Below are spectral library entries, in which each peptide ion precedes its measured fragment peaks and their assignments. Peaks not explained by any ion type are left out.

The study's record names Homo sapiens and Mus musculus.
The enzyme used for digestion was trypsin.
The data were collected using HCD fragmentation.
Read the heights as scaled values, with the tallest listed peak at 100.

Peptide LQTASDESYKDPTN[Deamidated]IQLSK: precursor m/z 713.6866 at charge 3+
m/z:129.1022 relInt:51 id:y(1)-H2O
m/z:147.1135 relInt:21 id:y(1)
m/z:201.1256 relInt:8 id:int(LS)
m/z:225.1238 relInt:27 id:b(2)-NH3
m/z:234.1451 relInt:26 id:y(2)
m/z:242.1497 relInt:71 id:b(2)
m/z:343.1991 relInt:8 id:b(3)
m/z:347.2287 relInt:12 id:y(3)
m/z:451.2590 relInt:7 id:y(8)²⁺
m/z:475.2858 relInt:11 id:y(4)
m/z:588.3708 relInt:16 id:y(5)
m/z:776.3500 relInt:12 id:b(14)²⁺
m/z:819.9014 relInt:8 id:y(14)²⁺
m/z:863.4124 relInt:29 id:y(15)²⁺
m/z:898.9390 relInt:27 id:y(16)²⁺
m/z:899.4377 relInt:33 id:y(16)²⁺ M+1
m/z:901.5020 relInt:54 id:y(8)
m/z:940.9508 relInt:9 id:y(17)-NH3²⁺
m/z:949.4555 relInt:100 id:y(17)²⁺
m/z:1004.9805 relInt:16 id:y(18)-NH3²⁺
m/z:1005.4783 relInt:28 id:y(18)-NH3²⁺ M+1
m/z:1016.5269 relInt:30 id:y(9)
m/z:1144.6260 relInt:14 id:y(10)
Match probability: 0.95

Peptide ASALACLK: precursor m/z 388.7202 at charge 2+
m/z:129.1022 relInt:20 id:y(1)-H2O
m/z:130.0861 relInt:10 id:y(1)-NH3
m/z:131.0814 relInt:100 id:a(2)
m/z:141.0659 relInt:17 id:b(2)-H2O
m/z:147.1127 relInt:30 id:y(1)
m/z:157.1334 relInt:19 id:int(AL-CO)
m/z:159.0763 relInt:67 id:b(2)
m/z:175.0539 relInt:5 id:int(AC)
m/z:185.1282 relInt:17 id:int(AL)
m/z:189.1059 relInt:3 id:int(CL-CO)
m/z:212.1027 relInt:33 id:b(3)-H2O
m/z:217.0991 relInt:3 id:int(CL)
m/z:230.1137 relInt:7 id:b(3)
m/z:242.1877 relInt:3 id:y(2)-H2O
m/z:254.1507 relInt:3 id:int(SAL-H2O)
m/z:256.1648 relInt:7 id:int(ALA)
m/z:260.1966 relInt:27 id:y(2)
m/z:272.1605 relInt:8 id:int(SAL)
m/z:274.1677 relInt:6 id:y(5)²⁺
m/z:288.1374 relInt:21 id:int(LAC)
m/z:309.6871 relInt:2 id:y(6)²⁺
m/z:315.2029 relInt:3 id:a(4)
m/z:325.1879 relInt:3 id:b(4)-H2O
m/z:343.1979 relInt:4 id:b(4)
m/z:359.1746 relInt:20 id:int(ALAC)
m/z:363.2062 relInt:34 id:y(3)
m/z:416.2331 relInt:7 id:y(4)-H2O
m/z:434.2428 relInt:68 id:y(4)
m/z:547.3268 relInt:69 id:y(5)
m/z:618.3642 relInt:84 id:y(6)
m/z:687.3849 relInt:7 id:y(7)-H2O
m/z:705.3957 relInt:57 id:y(7)
Match probability: 0.99